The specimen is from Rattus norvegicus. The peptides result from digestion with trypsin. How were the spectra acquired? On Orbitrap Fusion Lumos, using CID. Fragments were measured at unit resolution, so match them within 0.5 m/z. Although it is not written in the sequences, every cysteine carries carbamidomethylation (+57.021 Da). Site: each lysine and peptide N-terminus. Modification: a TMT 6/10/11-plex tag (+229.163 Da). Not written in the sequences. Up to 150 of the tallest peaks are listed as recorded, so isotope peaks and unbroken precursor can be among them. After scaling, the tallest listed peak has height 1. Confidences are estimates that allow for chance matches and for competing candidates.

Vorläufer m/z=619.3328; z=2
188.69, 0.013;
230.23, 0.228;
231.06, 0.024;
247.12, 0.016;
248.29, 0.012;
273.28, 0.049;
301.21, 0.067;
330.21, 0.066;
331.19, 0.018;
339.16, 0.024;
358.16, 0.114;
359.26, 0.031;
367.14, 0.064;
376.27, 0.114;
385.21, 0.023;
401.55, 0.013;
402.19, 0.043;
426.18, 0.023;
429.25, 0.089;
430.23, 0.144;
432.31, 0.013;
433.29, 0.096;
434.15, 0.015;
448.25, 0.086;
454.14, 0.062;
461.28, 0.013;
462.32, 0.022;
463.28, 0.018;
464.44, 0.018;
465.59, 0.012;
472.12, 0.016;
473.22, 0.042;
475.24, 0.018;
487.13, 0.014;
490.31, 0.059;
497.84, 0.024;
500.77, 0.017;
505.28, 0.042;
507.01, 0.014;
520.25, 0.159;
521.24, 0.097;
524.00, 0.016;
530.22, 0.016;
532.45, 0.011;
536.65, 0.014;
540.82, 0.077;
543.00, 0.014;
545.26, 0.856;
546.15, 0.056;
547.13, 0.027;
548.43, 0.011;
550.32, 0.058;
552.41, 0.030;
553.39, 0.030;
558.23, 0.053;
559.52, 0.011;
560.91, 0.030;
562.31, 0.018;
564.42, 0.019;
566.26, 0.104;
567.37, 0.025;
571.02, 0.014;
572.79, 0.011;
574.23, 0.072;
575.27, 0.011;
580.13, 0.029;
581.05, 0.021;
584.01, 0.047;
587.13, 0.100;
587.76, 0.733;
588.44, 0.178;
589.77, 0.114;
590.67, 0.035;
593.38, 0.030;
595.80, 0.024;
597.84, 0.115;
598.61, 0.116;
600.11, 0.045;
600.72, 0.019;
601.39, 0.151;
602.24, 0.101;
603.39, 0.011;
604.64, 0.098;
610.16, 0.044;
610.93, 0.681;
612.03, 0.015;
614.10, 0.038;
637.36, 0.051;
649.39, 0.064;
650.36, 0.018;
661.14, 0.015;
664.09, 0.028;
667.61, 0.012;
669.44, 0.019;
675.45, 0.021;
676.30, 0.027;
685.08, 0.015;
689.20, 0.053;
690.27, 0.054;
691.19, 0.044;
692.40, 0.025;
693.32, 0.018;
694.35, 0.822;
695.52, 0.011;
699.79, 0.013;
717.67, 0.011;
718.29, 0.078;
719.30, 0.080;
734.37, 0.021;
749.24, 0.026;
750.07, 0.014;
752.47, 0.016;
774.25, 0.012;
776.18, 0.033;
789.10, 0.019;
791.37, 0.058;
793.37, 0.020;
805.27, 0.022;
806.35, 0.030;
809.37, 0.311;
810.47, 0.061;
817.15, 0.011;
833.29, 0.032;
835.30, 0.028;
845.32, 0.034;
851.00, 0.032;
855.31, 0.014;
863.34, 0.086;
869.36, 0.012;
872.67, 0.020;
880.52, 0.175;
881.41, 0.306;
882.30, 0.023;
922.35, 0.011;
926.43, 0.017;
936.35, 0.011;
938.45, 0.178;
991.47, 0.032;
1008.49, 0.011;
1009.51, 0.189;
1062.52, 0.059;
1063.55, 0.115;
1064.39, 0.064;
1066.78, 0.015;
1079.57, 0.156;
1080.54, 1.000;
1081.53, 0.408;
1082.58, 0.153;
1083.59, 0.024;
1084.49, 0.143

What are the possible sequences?
QACESGK
Confidence: 95%

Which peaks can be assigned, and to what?
809.37 y5, 880.52 y6, 520.25 y3, 376.27 y1, 358.16 b1, 433.29 y2, 429.25 b2, 863.34 y6-NH3, 718.29 b4, 330.21 a1, 649.39 y4, 810.47 y5 M+1, 791.37 y5-H2O, 845.32 b6-NH3, 805.27 b5, 650.36 y4 M+1, 434.15 y2 M+1

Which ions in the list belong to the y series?
y1, y2, y3, y4, y5 and y6.

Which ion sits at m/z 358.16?
The peak at m/z 358.16 is b1: the first residue (Q), charge 1+.

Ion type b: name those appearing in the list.
b1, b2, b4 and b5.